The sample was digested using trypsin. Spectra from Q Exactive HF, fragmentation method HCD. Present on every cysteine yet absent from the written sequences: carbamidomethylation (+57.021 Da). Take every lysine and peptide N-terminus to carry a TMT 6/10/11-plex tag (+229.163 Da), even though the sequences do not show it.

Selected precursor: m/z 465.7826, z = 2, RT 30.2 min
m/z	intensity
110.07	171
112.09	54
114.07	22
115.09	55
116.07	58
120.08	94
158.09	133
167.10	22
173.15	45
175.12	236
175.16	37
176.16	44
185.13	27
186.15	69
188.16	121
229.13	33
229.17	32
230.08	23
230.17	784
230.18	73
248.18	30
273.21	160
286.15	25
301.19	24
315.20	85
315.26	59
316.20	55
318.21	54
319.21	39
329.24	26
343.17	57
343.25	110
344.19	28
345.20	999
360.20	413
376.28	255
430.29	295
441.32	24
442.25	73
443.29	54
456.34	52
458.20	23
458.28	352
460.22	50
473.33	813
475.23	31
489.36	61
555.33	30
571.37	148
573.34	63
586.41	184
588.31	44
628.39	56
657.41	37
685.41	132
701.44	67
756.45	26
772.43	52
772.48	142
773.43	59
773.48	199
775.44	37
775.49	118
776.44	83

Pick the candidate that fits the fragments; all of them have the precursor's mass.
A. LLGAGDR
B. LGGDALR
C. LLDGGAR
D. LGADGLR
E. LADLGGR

LLDGGAR, option C. Matches (b and y ions) = 6 for A, 4 for B, 10 for C, 4 for D and 4 for E.

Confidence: 99%
Assignments: 112.09 imm(R-NH3) | 158.09 y1-NH3 | 175.12 y1 | 229.13 y2-NH3 | 230.08 int DGG | 230.17 whole tag | 286.15 y3-NH3 | 315.26 a1 | 343.17 y4-NH3 | 343.25 b1 | 360.20 y4 | 456.34 b2 | 458.20 y5-NH3 | 475.23 y5 | 571.37 b3 | 588.31 y6 | 628.39 b4 | 657.41 a5 | 685.41 b5 | 756.45 b6